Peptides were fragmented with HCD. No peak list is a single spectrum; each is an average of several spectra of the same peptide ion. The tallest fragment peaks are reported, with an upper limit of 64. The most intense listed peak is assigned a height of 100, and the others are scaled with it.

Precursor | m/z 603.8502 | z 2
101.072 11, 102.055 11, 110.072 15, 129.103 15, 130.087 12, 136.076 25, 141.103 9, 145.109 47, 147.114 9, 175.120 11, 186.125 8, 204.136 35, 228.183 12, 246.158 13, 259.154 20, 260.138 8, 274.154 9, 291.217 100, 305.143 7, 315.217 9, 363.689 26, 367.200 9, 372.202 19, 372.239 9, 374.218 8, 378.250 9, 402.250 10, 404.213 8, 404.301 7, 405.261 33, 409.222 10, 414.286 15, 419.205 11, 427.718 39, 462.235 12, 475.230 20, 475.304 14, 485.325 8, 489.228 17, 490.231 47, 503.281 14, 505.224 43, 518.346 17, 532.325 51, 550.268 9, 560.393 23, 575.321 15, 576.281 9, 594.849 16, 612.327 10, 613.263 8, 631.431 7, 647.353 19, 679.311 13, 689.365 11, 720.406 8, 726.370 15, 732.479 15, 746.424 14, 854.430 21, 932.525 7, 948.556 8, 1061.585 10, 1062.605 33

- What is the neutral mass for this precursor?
  1205.686 Da, obtained as 2 × (m/z − 1.00728).

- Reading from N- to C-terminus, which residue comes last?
  The residue is lysine (K).

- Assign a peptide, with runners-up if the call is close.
  [+144.1021]-NTDTLINK[+144.1021]
Match probability: 99%

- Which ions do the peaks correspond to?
  291.217 is y(1), 145.109 is intact tag, 405.261 is y(2), 475.230 is b(3), 259.154 is b(1), 518.346 is y(3), 594.849 is precursor-H2O(2+), 732.479 is y(5), 689.365 is b(5), 576.281 is b(4), 948.556 is y(7), 631.431 is y(4)

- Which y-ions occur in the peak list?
  y1, y2, y3, y4, y5 and y7.

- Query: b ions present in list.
  b1, b3, b4 and b5.

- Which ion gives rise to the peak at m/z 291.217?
  m/z 291.217 represents y(1), namely the last residue (K), charge 1+.